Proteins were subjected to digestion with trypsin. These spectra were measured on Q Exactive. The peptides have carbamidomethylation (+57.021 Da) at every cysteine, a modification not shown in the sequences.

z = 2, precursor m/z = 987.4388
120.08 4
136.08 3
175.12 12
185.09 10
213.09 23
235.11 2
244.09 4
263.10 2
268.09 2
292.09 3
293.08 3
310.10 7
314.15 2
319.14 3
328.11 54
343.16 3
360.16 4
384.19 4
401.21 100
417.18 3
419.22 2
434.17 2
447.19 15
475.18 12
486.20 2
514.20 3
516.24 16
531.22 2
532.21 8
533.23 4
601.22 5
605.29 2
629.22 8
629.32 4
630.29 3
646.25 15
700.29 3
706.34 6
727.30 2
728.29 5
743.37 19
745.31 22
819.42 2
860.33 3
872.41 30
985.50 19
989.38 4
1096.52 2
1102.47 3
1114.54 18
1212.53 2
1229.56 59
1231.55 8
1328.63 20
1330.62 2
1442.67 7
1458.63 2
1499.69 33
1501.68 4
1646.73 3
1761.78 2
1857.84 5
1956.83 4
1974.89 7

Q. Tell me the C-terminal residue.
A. Arginine, i.e. R.

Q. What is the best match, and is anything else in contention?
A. DPDFGNVDEIENLDPER
P(correct): 99%

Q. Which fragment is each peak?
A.
ion	m/z
y3	401.21
y10	1229.56
b3	328.11
y13	1499.69
y7	872.41
b2	213.09
b7	745.31
y11	1328.63
y8	985.50
y6	743.37
y9	1114.54
y4	516.24
b6	646.25
a4	447.19
y1	175.12
b4	475.18
a2	185.09
b6-NH3	629.22
b5	532.21
y12	1442.67
b3-H2O	310.10
b7-NH3	728.29
y5	629.32
y3-NH3	384.19
int EN	244.09
b9	989.38
F immonium	120.08
int PDF	360.16
b5-H2O	514.20
int NLD	343.16
b8	860.33
int PDFG	417.18
b10	1102.47
int FGN	319.14
y15	1761.78
y9-H2O	1096.52
y10-NH3	1212.53
b7-H2O	727.30
int DF	263.10
int DF-CO	235.11
b13	1458.63
int PDFGN	531.22
int DFGN	434.17

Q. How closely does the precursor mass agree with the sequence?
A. The mass error is -1.0 ppm, as the calculated m/z is 987.4398.